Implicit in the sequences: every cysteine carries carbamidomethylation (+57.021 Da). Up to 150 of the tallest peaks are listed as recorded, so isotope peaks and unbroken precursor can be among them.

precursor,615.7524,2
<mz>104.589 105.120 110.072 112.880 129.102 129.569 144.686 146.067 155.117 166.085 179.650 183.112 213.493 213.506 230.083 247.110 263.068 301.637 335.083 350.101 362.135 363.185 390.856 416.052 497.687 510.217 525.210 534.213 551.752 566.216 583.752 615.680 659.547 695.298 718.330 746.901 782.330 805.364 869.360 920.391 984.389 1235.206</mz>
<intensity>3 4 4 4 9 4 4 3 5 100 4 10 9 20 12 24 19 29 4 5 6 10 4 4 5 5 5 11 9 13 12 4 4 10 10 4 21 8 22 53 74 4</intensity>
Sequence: VM(+15.99)DSSGQM(+15.99)SEK (confidence 99%)
Formula: C46H79N13O22S2; Calculated monoisotopic mass: 1229.4904 Da; Matched intensity: 53%; Backbone bonds with an ion: 7 of 10; Observed mass: 1229.490 Da
Fragment assignments:
363.19 y3
510.22 y4
695.30 y6
782.33 y7
869.36 y8
984.39 y9
566.22 y10²⁺
247.11 b2
362.14 b3
129.10 y1-H2O
718.33 y7-CH4SO
805.36 y8-CH4SO
920.39 y9-CH4SO
534.21 y10-CH4SO²⁺
183.11 b2-CH4SO
583.75 precursor-CH4SO²⁺
350.10 internal M(+15.99)DS

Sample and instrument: Proteolytic enzyme: trypsin. Instrument for these spectra: Q Exactive HF-X. These are deconvoluted peaks, so an ion of higher charge, the precursor included, can appear at its 1+ m/z.